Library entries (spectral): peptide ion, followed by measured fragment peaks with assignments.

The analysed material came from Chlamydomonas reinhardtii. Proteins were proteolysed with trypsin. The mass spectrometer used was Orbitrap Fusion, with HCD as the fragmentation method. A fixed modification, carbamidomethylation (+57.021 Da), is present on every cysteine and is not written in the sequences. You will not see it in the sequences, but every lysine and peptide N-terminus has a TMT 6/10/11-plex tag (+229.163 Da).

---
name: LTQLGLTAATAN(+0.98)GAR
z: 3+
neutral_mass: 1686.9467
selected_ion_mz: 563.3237
peak_list:
- mz: 101.071
  intensity: 2
  annotation: "immonium Q"
- mz: 120.081
  intensity: 2
- mz: 143.118
  intensity: 3
  annotation: "LG-CO internal"
- mz: 145.098
  intensity: 7
  annotation: "TA-CO internal"
- mz: 155.081
  intensity: 2
  annotation: "TA-H2O internal"
- mz: 158.092
  intensity: 1
  annotation: "y1-NH3"
- mz: 171.112
  intensity: 2
  annotation: "LG internal"
- mz: 173.093
  intensity: 7
  annotation: "TA internal"
- mz: 173.460
  intensity: 2
- mz: 173.479
  intensity: 7
- mz: 175.119
  intensity: 7
  annotation: "y1"
- mz: 197.129
  intensity: 5
  annotation: "LT-H2O internal"
- mz: 215.139
  intensity: 3
  annotation: "LT internal"
- mz: 226.117
  intensity: 2
  annotation: "TAA-H2O internal"
- mz: 229.129
  intensity: 2
  annotation: "y2-NH3"
- mz: 230.170
  intensity: 4
  annotation: "tag ion"
- mz: 244.129
  intensity: 3
  annotation: "TAA internal"
- mz: 254.150
  intensity: 12
  annotation: "GLT-H2O internal"
- mz: 268.167
  intensity: 1
- mz: 272.160
  intensity: 4
  annotation: "GLT internal"
- mz: 272.687
  intensity: 2
- mz: 277.677
  intensity: 4
- mz: 286.149
  intensity: 1
  annotation: "y3-NH3"
- mz: 286.684
  intensity: 4
- mz: 296.150
  intensity: 1
- mz: 303.178
  intensity: 37
  annotation: "y3"
- mz: 320.714
  intensity: 1
- mz: 322.161
  intensity: 3
  annotation: "y7-H2O^2+"
- mz: 329.240
  intensity: 2
- mz: 336.160
  intensity: 1
- mz: 343.224
  intensity: 5
- mz: 343.257
  intensity: 4
  annotation: "b1"
- mz: 357.679
  intensity: 2
  annotation: "y8-H2O^2+"
- mz: 365.219
  intensity: 1
- mz: 367.236
  intensity: 3
- mz: 371.737
  intensity: 13
- mz: 372.195
  intensity: 1
- mz: 376.276
  intensity: 2
- mz: 400.198
  intensity: 2
  annotation: "y4-H2O"
- mz: 401.176
  intensity: 5
  annotation: "y4-NH3"
- mz: 408.205
  intensity: 2
  annotation: "y9-H2O^2+"
- mz: 418.204
  intensity: 26
  annotation: "y4"
- mz: 426.290
  intensity: 2
  annotation: "b2-H2O"
- mz: 428.281
  intensity: 3
- mz: 433.212
  intensity: 4
- mz: 444.301
  intensity: 6
  annotation: "b2"
- mz: 455.800
  intensity: 2
- mz: 461.327
  intensity: 3
- mz: 469.797
  intensity: 18
- mz: 478.802
  intensity: 11
- mz: 489.242
  intensity: 24
  annotation: "y5"
- mz: 491.319
  intensity: 10
- mz: 493.759
  intensity: 1
- mz: 505.316
  intensity: 7
- mz: 514.317
  intensity: 1
- mz: 528.327
  intensity: 1
- mz: 530.751
  intensity: 6
- mz: 544.366
  intensity: 4
  annotation: "a3"
- mz: 551.313
  intensity: 1
- mz: 551.650
  intensity: 2
- mz: 554.349
  intensity: 2
  annotation: "b3-H2O"
- mz: 557.315
  intensity: 2
  annotation: "prec-H2O^3+"
- mz: 557.654
  intensity: 3
  annotation: "prec-H2O^3+ isotope"
- mz: 571.367
  intensity: 2
- mz: 572.362
  intensity: 53
  annotation: "b3"
- mz: 590.291
  intensity: 36
  annotation: "y6"
- mz: 643.317
  intensity: 8
  annotation: "y7-H2O"
- mz: 657.446
  intensity: 4
  annotation: "a4"
- mz: 661.195
  intensity: 2
- mz: 661.327
  intensity: 52
  annotation: "y7"
- mz: 685.446
  intensity: 32
  annotation: "b4"
- mz: 693.451
  intensity: 3
- mz: 698.452
  intensity: 2
- mz: 714.350
  intensity: 5
  annotation: "y8-H2O"
- mz: 721.389
  intensity: 1
- mz: 725.439
  intensity: 2
  annotation: "b5-NH3"
- mz: 726.430
  intensity: 2
- mz: 732.365
  intensity: 32
  annotation: "y8"
- mz: 741.466
  intensity: 3
- mz: 742.467
  intensity: 100
  annotation: "b5"
- mz: 815.404
  intensity: 7
  annotation: "y9-H2O"
- mz: 827.561
  intensity: 8
  annotation: "a6"
- mz: 833.413
  intensity: 29
  annotation: "y9"
- mz: 855.550
  intensity: 27
  annotation: "b6"
- mz: 912.571
  intensity: 2
- mz: 928.477
  intensity: 2
  annotation: "y10-H2O"
- mz: 938.593
  intensity: 8
  annotation: "b7-H2O"
- mz: 939.581
  intensity: 4
  annotation: "b7-NH3"
- mz: 946.483
  intensity: 1
- mz: 947.493
  intensity: 2
- mz: 956.586
  intensity: 6
- mz: 969.555
  intensity: 2
- mz: 971.541
  intensity: 1
- mz: 985.498
  intensity: 4
  annotation: "y11-H2O"
- mz: 1003.514
  intensity: 4
  annotation: "y11"
- mz: 1027.638
  intensity: 3
  annotation: "b8"
- mz: 1028.626
  intensity: 2
- mz: 1099.663
  intensity: 1
- mz: 1594.865
  intensity: 1
- mz: 1654.325
  intensity: 1
Conf.: 99%

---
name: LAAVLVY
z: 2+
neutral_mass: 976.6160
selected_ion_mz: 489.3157
peak_list:
- mz: 136.076
  intensity: 8
  annotation: "immonium Y"
- mz: 165.055
  intensity: 8
- mz: 173.467
  intensity: 1
- mz: 182.081
  intensity: 15
  annotation: "y1"
- mz: 185.165
  intensity: 2
  annotation: "VL-CO internal"
- mz: 213.160
  intensity: 1
  annotation: "VL internal"
- mz: 230.170
  intensity: 2
  annotation: "tag ion"
- mz: 281.150
  intensity: 6
  annotation: "y2"
- mz: 284.161
  intensity: 1
- mz: 315.260
  intensity: 2
  annotation: "a1"
- mz: 343.255
  intensity: 6
  annotation: "b1"
- mz: 414.292
  intensity: 6
  annotation: "b2"
- mz: 457.333
  intensity: 2
  annotation: "a3"
- mz: 484.328
  intensity: 1
- mz: 485.329
  intensity: 31
  annotation: "b3"
- mz: 556.403
  intensity: 6
  annotation: "a4"
- mz: 583.399
  intensity: 4
- mz: 584.397
  intensity: 100
  annotation: "b4"
- mz: 587.377
  intensity: 3
- mz: 653.496
  intensity: 1
- mz: 658.414
  intensity: 3
- mz: 669.487
  intensity: 4
  annotation: "a5"
- mz: 696.480
  intensity: 3
- mz: 697.482
  intensity: 81
  annotation: "b5"
- mz: 727.436
  intensity: 2
- mz: 745.450
  intensity: 1
- mz: 768.555
  intensity: 1
  annotation: "a6"
- mz: 796.551
  intensity: 7
  annotation: "b6"
Conf.: 99%

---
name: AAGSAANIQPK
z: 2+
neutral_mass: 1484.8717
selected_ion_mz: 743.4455
peak_list:
- mz: 173.150
  intensity: 1
- mz: 176.160
  intensity: 2
- mz: 188.161
  intensity: 1
- mz: 230.171
  intensity: 28
  annotation: "tag ion"
- mz: 273.213
  intensity: 6
  annotation: "a1"
- mz: 301.208
  intensity: 15
  annotation: "b1"
- mz: 316.201
  intensity: 3
- mz: 318.213
  intensity: 1
- mz: 344.250
  intensity: 4
  annotation: "a2"
- mz: 372.245
  intensity: 11
  annotation: "b2"
- mz: 376.276
  intensity: 8
  annotation: "y1"
- mz: 427.237
  intensity: 1
- mz: 429.266
  intensity: 7
  annotation: "b3"
- mz: 443.258
  intensity: 1
- mz: 472.326
  intensity: 2
- mz: 473.329
  intensity: 100
  annotation: "y2"
- mz: 488.306
  intensity: 3
  annotation: "a4"
- mz: 516.299
  intensity: 12
  annotation: "b4"
- mz: 559.342
  intensity: 4
  annotation: "a5"
- mz: 569.329
  intensity: 1
  annotation: "b5-H2O"
- mz: 583.378
  intensity: 5
  annotation: "y3-H2O"
- mz: 584.364
  intensity: 10
  annotation: "y3-NH3"
- mz: 585.383
  intensity: 2
- mz: 587.336
  intensity: 15
  annotation: "b5"
- mz: 601.389
  intensity: 13
  annotation: "y3"
- mz: 611.379
  intensity: 2
- mz: 630.384
  intensity: 2
- mz: 658.374
  intensity: 16
  annotation: "b6"
- mz: 675.402
  intensity: 1
- mz: 714.475
  intensity: 7
  annotation: "y4"
- mz: 734.443
  intensity: 7
  annotation: "prec-H2O^2+"
- mz: 734.935
  intensity: 23
  annotation: "prec-NH3^2+"
- mz: 745.419
  intensity: 1
- mz: 772.417
  intensity: 36
  annotation: "b7"
- mz: 811.495
  intensity: 1
  annotation: "y5-NH3"
- mz: 828.518
  intensity: 7
  annotation: "y5"
- mz: 857.509
  intensity: 4
  annotation: "a8"
- mz: 884.517
  intensity: 1
- mz: 885.503
  intensity: 27
  annotation: "b8"
- mz: 899.555
  intensity: 6
  annotation: "y6"
- mz: 902.526
  intensity: 5
- mz: 970.589
  intensity: 4
  annotation: "y7"
- mz: 985.564
  intensity: 5
  annotation: "a9"
- mz: 996.538
  intensity: 2
  annotation: "b9-NH3"
- mz: 1013.561
  intensity: 38
  annotation: "b9"
- mz: 1057.623
  intensity: 2
  annotation: "y8"
- mz: 1114.647
  intensity: 5
  annotation: "y9"
- mz: 1128.623
  intensity: 1
- mz: 1185.687
  intensity: 5
  annotation: "y10"
- mz: 1256.725
  intensity: 3
- mz: 1311.736
  intensity: 1
- mz: 1328.757
  intensity: 5
- mz: 1330.760
  intensity: 4
Conf.: 99%